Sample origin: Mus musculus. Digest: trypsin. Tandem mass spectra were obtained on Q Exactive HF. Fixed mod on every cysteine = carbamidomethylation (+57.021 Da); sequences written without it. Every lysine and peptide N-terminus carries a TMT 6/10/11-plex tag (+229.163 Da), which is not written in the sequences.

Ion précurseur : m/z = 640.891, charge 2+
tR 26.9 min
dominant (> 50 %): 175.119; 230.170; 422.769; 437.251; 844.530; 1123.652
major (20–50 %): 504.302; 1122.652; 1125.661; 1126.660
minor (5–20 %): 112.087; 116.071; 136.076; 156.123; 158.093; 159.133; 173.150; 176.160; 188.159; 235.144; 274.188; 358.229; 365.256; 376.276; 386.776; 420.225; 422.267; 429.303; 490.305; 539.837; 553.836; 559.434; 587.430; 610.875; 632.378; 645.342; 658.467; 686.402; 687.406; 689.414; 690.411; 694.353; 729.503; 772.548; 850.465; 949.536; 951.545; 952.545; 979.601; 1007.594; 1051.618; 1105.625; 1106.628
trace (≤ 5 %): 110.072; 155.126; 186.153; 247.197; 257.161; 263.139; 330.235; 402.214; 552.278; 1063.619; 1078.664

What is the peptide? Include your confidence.
KAADYVR
Probability correct: 99%

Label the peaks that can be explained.
175.119  y1
274.188  y2
437.251  y3
552.278  y4
694.353  y6
587.430  b1
658.467  b2
729.503  b3
844.530  b4
422.769  b4^2
1007.594  b5
504.302  b5^2
553.836  b6^2
158.093  y1-NH3
257.161  y2-NH3
420.225  y3-NH3
559.434  a1
979.601  a5
632.378  precursor-NH3^2
235.144  internal YV-CO
263.139  internal YV
112.087  R-NH3 immonium
136.076  Y immonium
230.170  tag ion